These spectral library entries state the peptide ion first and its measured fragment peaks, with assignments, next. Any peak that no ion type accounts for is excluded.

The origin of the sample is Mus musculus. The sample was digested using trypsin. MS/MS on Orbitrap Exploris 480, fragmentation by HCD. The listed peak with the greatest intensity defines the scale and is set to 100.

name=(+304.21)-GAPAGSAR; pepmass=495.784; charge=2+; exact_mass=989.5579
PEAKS
pic 158.092 / 20 (y1-NH3)
pic 175.118 / 100 (y1)
pic 226.117 / 19 (int PAG)
pic 229.128 / 9 (y2-NH3)
pic 246.155 / 8 (y2)
pic 313.149 / 12 (int PAGS)
pic 362.234 / 6 (b1)
pic 373.181 / 8 (y4-NH3)
pic 384.186 / 9 (int PAGSA)
pic 405.276 / 6 (a2)
pic 433.271 / 38 (b2)
pic 540.286 / 14 (y6-H2O)
pic 541.270 / 24 (y6-NH3)
pic 558.297 / 16 (y6)
pic 601.360 / 7 (b4)
pic 629.334 / 8 (y7)
pic 658.380 / 12 (b5)
pic 727.402 / 6 (b6-H2O)
pic 745.411 / 15 (b6)
Assignment confidence: 0.99